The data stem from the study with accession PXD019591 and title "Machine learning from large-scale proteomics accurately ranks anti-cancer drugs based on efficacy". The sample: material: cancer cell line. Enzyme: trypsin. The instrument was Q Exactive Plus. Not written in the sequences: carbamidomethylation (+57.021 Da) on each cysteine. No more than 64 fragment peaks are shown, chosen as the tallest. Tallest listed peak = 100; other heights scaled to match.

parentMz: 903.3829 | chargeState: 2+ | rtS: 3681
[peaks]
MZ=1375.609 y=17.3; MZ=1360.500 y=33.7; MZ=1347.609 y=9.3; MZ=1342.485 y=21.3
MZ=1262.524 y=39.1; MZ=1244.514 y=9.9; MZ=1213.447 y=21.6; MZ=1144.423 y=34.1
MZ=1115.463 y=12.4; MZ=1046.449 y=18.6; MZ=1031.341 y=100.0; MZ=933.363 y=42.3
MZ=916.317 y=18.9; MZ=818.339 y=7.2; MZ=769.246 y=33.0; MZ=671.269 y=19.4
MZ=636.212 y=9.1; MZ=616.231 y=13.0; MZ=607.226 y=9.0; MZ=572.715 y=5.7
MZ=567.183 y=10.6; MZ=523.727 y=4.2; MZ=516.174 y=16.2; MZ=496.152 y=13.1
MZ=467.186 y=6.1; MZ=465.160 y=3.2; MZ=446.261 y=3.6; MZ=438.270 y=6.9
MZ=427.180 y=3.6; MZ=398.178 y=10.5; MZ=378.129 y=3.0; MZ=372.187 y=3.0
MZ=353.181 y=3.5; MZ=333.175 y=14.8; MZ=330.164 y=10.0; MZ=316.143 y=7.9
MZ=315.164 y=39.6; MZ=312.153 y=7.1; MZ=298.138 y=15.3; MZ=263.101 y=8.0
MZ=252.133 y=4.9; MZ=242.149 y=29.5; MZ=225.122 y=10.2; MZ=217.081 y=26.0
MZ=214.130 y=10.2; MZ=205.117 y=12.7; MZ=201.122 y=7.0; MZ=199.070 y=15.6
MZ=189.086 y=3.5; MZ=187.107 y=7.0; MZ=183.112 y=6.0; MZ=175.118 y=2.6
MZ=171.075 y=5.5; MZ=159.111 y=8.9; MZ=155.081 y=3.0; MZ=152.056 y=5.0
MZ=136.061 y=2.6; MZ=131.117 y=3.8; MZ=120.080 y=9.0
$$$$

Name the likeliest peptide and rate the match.
RGS[Phospho]DASDFDISEIQSV (prob. 99%)

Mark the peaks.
{"120.080": "imm(F)", "183.112": "int(IS-18)", "187.107": "y(2)-18", "189.086": "int(SE-28)", "199.070": "int(SE-18)", "201.122": "int(IS)", "205.117": "y(2)", "214.130": "b(2)", "217.081": "int(SE)", "242.149": "int(IQ)", "263.101": "int(DF)", "312.153": "int(ISE-18)", "315.164": "y(3)-18", "330.164": "int(ISE)", "333.175": "y(3)", "378.129": "int(DFD)", "398.178": "b(4)-98", "446.261": "y(4)", "465.160": "int(SDFD)", "467.186": "b(9)-98^2+", "496.152": "b(4)", "516.174": "b(9)^2+", "523.727": "b(10)-98^2+", "572.715": "b(10)^2+", "607.226": "b(11)-18^2+", "616.231": "b(11)^2+", "636.212": "b(6)-18", "671.269": "b(7)-98", "769.246": "b(7)", "818.339": "b(8)-98", "916.317": "b(8)", "933.363": "b(9)-98", "1031.341": "b(9)", "1046.449": "b(10)-98", "1144.423": "b(10)", "1213.447": "b(11)-18", "1262.524": "b(12)-98", "1342.485": "b(12)-18", "1360.500": "b(12)", "1375.609": "b(13)-98"}

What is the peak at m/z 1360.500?
m/z 1360.500 is assigned as b(12), that is, the first 12 residues (RGSDASDFDISE), charge 1+.

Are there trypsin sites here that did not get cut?
1 skipped, after R1.